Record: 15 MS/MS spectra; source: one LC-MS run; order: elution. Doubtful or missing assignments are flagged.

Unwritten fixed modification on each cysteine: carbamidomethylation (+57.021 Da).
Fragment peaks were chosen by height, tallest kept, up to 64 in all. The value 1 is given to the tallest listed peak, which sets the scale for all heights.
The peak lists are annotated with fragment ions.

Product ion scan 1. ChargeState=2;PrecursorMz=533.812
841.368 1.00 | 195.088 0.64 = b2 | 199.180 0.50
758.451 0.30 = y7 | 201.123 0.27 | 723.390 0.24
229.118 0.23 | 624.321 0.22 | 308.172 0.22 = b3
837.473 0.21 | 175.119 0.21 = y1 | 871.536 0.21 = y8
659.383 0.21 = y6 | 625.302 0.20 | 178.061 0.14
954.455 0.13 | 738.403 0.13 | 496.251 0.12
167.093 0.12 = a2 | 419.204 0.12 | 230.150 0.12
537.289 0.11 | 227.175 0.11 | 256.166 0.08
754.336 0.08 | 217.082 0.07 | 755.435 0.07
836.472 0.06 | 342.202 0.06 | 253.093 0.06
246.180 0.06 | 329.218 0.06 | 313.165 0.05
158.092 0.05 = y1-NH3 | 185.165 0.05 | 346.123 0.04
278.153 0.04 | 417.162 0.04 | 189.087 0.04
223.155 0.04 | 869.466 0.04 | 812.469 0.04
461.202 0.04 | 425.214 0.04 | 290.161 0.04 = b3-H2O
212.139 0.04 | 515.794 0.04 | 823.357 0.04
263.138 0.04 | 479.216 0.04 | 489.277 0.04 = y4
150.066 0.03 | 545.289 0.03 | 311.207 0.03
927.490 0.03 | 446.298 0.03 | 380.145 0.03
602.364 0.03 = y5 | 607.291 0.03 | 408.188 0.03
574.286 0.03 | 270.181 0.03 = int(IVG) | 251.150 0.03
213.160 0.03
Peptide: GHIVGIVTNR at M+1 (confidence 90%)
Apparently also in the isolation window: IISEEAYSR [z=2] - b2 227.175, y3 425.214, y4 496.251, y6 754.336, y7 841.368, y8 954.455

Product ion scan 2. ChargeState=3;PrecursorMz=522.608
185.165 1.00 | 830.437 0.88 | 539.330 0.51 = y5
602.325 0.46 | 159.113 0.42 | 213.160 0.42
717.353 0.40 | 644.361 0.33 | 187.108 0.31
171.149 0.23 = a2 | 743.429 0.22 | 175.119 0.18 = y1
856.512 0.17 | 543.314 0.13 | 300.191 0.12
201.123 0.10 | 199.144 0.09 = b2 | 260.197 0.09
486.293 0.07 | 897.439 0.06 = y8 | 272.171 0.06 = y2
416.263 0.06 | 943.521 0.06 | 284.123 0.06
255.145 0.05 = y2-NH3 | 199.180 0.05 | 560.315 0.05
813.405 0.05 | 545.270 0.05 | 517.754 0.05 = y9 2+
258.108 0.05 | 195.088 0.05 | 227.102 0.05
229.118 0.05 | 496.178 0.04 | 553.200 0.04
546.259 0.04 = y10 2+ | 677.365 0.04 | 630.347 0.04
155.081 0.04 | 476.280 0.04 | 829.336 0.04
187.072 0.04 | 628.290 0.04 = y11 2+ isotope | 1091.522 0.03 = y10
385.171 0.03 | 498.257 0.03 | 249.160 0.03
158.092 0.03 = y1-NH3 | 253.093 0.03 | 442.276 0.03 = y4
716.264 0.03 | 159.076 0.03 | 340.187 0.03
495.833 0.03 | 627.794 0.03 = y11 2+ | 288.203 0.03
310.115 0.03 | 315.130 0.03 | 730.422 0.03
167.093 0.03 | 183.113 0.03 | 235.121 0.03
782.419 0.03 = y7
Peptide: VVIYGHDQDPGLPR (confidence 99%)
Apparently also in the isolation window: SVIVTGPELK [z=2] - b2 187.108, y2 260.197, b3 300.191, y4 486.293, y5 543.314, y6 644.361, y7 743.429, y8 856.512

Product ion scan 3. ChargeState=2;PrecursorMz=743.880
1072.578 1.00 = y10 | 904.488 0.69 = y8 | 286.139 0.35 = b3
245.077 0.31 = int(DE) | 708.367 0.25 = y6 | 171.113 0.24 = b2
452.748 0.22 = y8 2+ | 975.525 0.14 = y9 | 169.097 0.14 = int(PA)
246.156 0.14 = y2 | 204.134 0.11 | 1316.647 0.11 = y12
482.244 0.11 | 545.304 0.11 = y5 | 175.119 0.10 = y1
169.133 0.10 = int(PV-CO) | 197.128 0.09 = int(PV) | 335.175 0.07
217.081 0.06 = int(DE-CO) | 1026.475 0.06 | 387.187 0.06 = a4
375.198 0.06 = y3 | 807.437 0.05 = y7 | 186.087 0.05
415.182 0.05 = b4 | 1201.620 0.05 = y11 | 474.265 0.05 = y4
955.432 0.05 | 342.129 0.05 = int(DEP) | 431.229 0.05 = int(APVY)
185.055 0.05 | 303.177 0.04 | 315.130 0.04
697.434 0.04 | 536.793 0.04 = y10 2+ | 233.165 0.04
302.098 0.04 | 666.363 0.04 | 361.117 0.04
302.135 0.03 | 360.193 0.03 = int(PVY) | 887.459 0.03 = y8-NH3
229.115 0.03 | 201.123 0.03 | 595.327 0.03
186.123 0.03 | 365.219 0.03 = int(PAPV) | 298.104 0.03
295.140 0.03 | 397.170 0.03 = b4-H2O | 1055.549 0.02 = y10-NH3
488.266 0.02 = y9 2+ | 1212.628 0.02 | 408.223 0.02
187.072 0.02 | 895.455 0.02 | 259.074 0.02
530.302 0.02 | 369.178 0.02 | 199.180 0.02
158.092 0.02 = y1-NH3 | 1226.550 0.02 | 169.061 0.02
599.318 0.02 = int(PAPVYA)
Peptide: GIDEPAPVYAVEAR (confidence 99%)
Apparently also in the isolation window: ANEM(+15.99)ACEAIFMGK [z=2] - b2 186.087, y2 204.134, b3 315.130, y3 335.175, y4 482.244, y5 595.327, y6 666.363, y8 955.432, y9 1026.475

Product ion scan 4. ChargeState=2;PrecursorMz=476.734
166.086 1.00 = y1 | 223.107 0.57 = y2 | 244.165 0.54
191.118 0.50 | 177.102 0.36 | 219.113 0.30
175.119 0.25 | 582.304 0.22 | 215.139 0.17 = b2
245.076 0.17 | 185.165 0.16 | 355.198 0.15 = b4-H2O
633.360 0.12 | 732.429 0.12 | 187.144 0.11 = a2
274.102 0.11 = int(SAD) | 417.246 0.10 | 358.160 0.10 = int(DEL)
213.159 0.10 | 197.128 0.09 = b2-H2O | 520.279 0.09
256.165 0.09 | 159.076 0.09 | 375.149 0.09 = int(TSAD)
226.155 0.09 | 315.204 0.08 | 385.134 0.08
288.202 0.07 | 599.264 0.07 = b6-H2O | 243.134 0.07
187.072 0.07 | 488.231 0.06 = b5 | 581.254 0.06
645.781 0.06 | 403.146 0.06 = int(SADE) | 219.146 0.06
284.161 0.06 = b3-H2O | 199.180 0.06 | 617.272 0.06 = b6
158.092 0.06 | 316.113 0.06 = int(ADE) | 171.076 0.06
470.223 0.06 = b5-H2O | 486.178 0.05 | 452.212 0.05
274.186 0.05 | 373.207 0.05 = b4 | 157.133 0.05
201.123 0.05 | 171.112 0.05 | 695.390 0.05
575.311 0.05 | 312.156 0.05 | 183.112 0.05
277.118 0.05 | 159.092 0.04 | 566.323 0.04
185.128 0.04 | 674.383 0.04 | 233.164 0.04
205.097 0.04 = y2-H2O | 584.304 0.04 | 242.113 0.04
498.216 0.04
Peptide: LTSADELGF (confidence 99%)

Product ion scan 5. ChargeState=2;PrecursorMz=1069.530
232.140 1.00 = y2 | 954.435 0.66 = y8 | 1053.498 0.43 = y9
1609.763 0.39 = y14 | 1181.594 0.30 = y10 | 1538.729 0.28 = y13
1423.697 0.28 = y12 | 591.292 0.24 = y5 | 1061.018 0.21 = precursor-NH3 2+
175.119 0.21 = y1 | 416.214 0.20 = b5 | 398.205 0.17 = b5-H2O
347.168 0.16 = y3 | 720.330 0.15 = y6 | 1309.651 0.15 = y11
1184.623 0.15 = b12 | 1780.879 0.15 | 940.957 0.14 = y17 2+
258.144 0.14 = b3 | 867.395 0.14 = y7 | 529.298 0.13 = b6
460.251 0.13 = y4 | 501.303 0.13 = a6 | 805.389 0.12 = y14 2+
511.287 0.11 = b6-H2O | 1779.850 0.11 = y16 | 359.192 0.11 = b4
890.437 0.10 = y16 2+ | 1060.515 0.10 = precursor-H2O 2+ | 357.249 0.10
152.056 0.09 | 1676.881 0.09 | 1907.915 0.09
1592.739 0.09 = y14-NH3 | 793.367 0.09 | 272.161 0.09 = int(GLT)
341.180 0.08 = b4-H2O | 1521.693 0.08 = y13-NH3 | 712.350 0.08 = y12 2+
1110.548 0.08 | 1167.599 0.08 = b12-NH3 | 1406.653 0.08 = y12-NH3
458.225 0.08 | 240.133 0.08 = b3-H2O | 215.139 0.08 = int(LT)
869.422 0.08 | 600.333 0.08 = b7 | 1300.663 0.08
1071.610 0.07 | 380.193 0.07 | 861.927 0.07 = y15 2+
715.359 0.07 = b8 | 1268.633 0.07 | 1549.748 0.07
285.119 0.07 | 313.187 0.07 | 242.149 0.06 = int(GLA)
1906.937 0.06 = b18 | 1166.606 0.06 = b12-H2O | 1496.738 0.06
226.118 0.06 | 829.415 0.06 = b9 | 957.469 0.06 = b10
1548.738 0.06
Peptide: SGLTGLADNQKVSFEMLDGR (confidence 99%)

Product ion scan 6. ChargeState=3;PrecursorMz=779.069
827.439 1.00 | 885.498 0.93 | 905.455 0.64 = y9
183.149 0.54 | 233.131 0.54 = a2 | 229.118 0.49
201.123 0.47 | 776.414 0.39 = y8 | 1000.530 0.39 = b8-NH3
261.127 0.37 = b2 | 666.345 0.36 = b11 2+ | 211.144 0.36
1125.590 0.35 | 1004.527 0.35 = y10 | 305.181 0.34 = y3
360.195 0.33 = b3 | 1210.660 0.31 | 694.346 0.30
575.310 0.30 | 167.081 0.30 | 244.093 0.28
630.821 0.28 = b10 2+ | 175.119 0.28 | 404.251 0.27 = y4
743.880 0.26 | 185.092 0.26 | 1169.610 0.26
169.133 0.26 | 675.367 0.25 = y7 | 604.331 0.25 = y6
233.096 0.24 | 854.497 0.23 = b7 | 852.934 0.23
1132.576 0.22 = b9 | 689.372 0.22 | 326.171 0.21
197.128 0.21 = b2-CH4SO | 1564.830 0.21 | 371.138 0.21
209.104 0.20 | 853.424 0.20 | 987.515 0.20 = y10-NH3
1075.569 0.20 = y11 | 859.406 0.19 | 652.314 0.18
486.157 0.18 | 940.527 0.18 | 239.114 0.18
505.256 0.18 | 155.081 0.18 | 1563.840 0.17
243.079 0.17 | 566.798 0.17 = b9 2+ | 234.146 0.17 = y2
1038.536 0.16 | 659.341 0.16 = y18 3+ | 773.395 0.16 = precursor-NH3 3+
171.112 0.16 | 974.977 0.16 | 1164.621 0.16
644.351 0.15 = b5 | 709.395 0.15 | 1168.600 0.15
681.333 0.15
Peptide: M(+15.99)LVQRPIYDQAVETAAEVASK (confidence 99%)

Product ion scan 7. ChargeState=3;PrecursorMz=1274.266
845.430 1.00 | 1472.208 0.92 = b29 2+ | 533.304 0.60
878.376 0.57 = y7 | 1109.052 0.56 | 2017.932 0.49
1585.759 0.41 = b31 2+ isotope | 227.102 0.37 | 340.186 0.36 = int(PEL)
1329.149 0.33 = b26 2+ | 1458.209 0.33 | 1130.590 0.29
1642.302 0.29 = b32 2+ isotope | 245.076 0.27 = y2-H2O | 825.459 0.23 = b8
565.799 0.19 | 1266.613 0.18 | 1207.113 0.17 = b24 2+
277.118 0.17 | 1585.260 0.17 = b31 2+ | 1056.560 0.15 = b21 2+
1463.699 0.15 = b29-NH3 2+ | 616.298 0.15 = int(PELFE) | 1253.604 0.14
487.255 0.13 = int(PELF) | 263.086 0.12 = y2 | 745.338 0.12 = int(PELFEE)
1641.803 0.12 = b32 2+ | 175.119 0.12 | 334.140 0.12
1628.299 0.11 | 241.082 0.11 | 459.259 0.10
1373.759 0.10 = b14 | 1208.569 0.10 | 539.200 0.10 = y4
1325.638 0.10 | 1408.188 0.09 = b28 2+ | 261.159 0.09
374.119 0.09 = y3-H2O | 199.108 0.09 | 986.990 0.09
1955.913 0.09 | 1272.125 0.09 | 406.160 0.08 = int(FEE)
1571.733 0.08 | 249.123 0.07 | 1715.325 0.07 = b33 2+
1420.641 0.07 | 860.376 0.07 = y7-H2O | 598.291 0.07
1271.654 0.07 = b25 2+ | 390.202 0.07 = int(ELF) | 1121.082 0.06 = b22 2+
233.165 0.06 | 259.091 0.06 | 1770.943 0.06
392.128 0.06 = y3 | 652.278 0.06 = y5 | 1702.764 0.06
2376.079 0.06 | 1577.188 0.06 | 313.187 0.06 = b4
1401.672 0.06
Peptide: AAGLLENRPPPGSLPIGEARDEGDEDTGQPELFEED (confidence 90%)

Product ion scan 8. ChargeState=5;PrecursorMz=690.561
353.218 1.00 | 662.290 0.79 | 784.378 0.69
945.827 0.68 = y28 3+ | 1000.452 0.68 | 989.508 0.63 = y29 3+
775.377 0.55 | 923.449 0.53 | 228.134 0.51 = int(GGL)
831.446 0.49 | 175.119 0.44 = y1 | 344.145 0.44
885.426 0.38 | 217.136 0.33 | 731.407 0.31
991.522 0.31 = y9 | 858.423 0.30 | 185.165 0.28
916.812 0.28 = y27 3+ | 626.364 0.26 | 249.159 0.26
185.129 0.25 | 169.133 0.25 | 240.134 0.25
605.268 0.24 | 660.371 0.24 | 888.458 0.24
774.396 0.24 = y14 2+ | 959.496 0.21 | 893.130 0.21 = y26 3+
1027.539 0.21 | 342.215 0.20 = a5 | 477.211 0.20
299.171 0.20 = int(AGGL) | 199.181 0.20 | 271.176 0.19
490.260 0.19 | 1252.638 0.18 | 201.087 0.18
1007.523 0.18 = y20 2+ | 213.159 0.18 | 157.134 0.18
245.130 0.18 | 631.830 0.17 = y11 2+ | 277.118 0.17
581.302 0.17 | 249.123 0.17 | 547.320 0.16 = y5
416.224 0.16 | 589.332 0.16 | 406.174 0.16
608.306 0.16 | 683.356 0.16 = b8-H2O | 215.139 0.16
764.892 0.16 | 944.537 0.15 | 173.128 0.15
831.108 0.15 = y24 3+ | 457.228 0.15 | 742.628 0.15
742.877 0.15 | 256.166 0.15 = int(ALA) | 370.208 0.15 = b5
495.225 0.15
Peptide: AAGGLIMSAADAHRLPAGGALAVDRDPFAETVTAR (confidence 90%)

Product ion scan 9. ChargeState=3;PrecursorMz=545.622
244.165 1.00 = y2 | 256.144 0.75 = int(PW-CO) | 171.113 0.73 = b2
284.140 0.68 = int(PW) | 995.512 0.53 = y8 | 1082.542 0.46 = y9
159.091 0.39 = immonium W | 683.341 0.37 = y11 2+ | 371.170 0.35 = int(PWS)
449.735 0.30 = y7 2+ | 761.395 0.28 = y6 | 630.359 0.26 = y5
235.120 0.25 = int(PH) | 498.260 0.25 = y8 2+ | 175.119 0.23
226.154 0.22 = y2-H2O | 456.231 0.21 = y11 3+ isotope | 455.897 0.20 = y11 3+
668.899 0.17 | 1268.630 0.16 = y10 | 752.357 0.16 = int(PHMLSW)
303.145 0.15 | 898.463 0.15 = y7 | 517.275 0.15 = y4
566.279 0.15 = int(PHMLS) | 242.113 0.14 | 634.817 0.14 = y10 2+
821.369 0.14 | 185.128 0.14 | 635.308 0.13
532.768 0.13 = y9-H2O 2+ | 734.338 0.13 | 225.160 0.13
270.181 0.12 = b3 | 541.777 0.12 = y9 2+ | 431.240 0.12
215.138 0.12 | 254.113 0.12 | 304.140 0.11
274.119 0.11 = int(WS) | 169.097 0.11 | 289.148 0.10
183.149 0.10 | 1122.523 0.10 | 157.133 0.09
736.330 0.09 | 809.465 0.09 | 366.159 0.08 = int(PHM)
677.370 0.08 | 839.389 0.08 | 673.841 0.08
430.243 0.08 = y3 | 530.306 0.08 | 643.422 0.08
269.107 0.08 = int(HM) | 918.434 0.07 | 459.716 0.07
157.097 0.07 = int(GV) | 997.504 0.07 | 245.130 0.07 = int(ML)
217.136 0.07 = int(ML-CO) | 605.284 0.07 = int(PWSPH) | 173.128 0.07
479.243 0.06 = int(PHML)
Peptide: IGVPWSPHMLSWPK (confidence 99%)

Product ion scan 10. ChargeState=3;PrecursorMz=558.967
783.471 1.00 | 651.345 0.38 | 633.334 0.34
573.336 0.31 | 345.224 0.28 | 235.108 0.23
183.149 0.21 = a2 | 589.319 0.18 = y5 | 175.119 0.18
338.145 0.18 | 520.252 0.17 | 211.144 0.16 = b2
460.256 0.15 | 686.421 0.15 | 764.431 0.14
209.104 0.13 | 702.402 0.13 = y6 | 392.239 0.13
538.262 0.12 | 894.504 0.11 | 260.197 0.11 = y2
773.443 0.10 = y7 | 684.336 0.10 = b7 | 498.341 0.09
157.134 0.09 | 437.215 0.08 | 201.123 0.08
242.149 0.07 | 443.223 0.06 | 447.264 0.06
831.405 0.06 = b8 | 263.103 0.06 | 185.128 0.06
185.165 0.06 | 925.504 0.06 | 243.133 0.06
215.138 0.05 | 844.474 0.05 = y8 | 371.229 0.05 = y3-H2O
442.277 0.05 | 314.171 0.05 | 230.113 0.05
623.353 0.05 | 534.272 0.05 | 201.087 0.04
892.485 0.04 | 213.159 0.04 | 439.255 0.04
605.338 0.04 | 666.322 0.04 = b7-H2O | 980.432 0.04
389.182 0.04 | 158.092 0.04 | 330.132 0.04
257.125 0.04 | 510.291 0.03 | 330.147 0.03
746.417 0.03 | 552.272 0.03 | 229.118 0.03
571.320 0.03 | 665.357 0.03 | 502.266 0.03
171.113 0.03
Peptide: IPMTPSGFAALEAELK (confidence 90%)
Apparently also in the isolation window: AHEVTLLQPLLDAVR [z=3] - y1 175.119, b2 209.104, b3 338.145, y3 345.224, b4 437.215, b5 538.262, y5 573.336, b6 651.345, y6 686.421, b7 764.431, y7 783.471, b8 892.485

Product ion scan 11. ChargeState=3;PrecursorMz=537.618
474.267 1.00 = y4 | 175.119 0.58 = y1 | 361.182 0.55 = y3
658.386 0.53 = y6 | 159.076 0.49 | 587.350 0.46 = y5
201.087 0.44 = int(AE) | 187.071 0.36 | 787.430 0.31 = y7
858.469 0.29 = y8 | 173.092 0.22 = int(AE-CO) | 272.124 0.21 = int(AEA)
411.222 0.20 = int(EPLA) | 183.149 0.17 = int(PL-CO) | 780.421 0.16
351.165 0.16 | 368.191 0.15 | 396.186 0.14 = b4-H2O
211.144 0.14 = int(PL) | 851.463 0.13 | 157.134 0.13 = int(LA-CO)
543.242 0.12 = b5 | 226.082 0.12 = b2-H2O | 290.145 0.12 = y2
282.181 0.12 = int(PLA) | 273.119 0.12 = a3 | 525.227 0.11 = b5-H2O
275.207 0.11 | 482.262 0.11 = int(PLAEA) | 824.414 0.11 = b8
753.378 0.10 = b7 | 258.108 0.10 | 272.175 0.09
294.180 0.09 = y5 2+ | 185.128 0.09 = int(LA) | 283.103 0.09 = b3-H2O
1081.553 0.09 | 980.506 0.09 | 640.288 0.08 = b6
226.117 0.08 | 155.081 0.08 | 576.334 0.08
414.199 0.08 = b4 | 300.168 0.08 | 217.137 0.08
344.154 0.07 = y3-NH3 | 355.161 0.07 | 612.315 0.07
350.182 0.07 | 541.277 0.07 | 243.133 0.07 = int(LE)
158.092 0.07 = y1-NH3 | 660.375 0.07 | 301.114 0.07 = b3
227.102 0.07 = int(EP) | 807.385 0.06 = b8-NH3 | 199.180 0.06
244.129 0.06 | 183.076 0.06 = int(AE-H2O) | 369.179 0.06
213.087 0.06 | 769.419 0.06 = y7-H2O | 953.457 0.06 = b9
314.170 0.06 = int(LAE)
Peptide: ENGLEPLAEAILADR (confidence 99%)
Apparently also in the isolation window: DAAEAATEAGFSVDKK [z=3] - b2 187.071, b3 258.108, y2 275.207, y5 576.334, y7 780.421, y8 851.463, y9 980.506, y10 1081.553

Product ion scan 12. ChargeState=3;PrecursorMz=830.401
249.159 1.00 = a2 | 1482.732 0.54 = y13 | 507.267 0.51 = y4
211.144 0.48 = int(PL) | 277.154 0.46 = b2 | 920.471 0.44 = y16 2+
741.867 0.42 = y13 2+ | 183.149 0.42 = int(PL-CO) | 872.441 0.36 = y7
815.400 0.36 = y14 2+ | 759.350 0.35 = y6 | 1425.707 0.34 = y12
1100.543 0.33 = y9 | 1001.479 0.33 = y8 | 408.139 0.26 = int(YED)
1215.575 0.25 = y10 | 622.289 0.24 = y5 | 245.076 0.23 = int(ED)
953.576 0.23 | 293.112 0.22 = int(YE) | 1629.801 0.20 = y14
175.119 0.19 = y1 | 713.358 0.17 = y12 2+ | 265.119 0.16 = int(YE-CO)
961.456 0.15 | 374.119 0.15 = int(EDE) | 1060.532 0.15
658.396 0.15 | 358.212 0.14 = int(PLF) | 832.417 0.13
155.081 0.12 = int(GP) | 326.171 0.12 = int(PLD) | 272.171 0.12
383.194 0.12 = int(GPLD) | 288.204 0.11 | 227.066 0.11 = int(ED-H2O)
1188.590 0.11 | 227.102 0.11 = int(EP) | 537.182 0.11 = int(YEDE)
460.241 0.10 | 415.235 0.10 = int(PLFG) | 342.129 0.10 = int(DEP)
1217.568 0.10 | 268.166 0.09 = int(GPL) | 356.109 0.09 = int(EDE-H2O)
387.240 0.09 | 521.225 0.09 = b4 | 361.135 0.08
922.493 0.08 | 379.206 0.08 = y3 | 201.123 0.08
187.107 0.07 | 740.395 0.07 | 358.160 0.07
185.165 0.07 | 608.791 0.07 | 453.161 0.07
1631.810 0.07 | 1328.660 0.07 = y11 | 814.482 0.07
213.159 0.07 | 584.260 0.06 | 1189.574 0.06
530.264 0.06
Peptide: IYEDEPLFGPLDVELHDQGFR (confidence 99%)

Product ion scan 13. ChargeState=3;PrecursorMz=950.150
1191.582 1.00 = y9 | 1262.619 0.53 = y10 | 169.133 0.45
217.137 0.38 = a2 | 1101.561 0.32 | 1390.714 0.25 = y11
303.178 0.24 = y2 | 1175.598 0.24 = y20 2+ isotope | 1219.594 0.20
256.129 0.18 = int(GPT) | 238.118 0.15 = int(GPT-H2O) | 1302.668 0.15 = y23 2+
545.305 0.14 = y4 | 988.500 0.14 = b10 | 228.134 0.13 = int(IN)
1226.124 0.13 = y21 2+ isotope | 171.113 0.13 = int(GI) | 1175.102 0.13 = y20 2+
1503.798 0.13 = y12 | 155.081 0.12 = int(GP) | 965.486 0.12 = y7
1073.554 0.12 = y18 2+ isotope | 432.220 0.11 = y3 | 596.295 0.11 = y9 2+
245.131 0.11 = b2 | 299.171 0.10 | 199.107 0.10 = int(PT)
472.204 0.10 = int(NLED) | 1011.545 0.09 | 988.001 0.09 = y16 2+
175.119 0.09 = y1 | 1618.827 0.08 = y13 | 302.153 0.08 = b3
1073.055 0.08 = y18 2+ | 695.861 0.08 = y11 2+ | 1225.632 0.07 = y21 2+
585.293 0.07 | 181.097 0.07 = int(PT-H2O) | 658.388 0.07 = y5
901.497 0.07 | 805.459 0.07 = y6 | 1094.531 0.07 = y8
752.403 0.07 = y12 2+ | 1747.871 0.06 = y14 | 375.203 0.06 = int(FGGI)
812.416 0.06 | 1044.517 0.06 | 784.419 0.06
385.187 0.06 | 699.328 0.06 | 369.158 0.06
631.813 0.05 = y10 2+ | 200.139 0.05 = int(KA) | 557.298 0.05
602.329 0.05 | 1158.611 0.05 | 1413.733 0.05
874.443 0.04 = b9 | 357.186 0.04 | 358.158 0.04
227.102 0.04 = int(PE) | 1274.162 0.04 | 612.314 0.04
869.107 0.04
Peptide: LMGPTFGGINLEDIKAPECFIIEQR (confidence 99%)

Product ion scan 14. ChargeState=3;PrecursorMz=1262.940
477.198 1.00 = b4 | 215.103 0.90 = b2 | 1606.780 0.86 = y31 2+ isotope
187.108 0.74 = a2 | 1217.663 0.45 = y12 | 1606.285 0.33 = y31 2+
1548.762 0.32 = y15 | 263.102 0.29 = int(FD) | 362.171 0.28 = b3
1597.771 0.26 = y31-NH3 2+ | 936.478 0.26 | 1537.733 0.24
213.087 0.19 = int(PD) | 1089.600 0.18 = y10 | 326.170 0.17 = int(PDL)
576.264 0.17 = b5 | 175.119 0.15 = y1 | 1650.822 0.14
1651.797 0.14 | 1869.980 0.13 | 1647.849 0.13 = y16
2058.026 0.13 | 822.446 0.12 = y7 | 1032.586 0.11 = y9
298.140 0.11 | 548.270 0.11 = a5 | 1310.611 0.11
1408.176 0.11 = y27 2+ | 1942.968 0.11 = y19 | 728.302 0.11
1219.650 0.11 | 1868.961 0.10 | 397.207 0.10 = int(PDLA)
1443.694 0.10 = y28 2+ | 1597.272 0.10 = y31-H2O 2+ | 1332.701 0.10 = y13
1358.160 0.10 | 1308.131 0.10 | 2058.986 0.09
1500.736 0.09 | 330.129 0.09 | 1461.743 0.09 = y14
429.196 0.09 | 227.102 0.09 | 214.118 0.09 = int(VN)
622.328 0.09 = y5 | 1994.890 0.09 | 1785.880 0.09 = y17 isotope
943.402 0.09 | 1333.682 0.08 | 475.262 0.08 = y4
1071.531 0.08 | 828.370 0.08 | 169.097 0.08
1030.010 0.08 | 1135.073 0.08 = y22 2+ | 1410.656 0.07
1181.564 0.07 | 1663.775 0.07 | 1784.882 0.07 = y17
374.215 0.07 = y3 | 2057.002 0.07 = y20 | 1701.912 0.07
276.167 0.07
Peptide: DVFDVPDLATTNDDIVNGTHVSEDGAGPLSLFTAQR (confidence 99%)

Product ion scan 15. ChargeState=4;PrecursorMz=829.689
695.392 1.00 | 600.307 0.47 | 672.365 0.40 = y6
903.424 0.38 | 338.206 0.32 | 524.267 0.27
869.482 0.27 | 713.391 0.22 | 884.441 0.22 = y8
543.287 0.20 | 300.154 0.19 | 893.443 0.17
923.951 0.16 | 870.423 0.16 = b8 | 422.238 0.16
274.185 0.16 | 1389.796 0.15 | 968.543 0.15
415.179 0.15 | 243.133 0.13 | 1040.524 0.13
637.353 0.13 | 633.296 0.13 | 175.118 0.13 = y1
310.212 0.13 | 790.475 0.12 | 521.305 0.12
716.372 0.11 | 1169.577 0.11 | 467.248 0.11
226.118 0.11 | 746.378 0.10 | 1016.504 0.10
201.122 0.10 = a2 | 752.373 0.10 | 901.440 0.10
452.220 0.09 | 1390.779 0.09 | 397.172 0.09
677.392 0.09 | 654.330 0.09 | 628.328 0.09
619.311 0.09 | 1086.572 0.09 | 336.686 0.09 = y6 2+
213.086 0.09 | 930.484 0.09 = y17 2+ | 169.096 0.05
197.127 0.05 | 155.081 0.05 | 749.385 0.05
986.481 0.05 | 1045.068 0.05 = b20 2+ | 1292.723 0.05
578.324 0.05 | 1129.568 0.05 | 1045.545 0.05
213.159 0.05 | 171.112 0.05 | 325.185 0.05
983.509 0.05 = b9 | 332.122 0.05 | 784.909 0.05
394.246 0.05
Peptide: LDGDRVVDITSTALPTLHALLETPDPLDTAR (confidence 60%); else none of these (confidence 40%)

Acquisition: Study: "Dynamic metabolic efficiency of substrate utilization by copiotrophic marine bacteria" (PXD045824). Species listed for the study: Alteromonas macleodii and Ruegeria pomeroyi DSS-3. Protein extracts, tryptic digest; trap and C18 Reprosil-Gold nanoLC column, 190 min formic acid/acetonitrile gradient; Orbitrap Fusion, orbitrap MS1 at 240000 resolution, data-dependent ion-trap MS/MS, label-free. Experimental condition: strain: DSS-3; material: cells; medium: glucose + acetate. Enzymatic digestion was performed using trypsin. The instrument in this experiment was Orbitrap Fusion.